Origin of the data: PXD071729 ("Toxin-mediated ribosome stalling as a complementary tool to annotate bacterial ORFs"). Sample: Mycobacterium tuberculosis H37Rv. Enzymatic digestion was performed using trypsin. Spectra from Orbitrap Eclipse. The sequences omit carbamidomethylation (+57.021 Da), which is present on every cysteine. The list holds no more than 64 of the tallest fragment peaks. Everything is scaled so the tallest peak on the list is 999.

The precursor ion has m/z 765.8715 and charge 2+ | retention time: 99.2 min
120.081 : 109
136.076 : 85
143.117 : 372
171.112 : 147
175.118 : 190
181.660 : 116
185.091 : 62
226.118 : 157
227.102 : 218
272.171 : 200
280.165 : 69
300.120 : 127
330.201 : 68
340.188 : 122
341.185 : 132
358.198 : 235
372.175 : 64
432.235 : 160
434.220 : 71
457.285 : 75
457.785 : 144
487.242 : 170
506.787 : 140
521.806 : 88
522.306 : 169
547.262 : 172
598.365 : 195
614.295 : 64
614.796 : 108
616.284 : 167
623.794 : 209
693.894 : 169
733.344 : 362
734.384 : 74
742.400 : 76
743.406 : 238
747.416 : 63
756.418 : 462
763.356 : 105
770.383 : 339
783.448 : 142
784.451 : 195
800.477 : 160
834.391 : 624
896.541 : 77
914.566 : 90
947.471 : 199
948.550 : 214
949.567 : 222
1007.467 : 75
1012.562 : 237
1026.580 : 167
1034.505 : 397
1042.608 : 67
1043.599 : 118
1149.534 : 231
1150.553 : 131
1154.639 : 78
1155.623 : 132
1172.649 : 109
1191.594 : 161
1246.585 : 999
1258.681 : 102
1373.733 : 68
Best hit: GLNPDSLTWDAWR [0.99]
Modifications: none; Molecular formula: C69H99N19O21; Calculated monoisotopic mass: 1529.7263 Da; Error: +1.4 ppm; Backbone bonds with an ion: 10 of 12; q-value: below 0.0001; Source protein: Uncharacterized protein Rv0883c (Rv0883c, P9WKQ7); Protein's organism: Mycobacterium tuberculosis
Fragment matches: 143.117: a2, 171.112: b2, 175.118: y1, 300.120: internal PDS, 432.235: y3, 547.262: y4, 614.796: y10-H2O²⁺, 623.794: y10²⁺, 733.344: y5, 834.391: y6, 947.471: y7, 1034.505: y8, 1149.534: y9, 1246.585: y10
Likely co-fragmented peptide: YHEALGVPISTLPM[Oxidation]AVPVNLR (3+), giving 598.365: y5, 614.295: b5, 770.383: b7, 1012.562: y9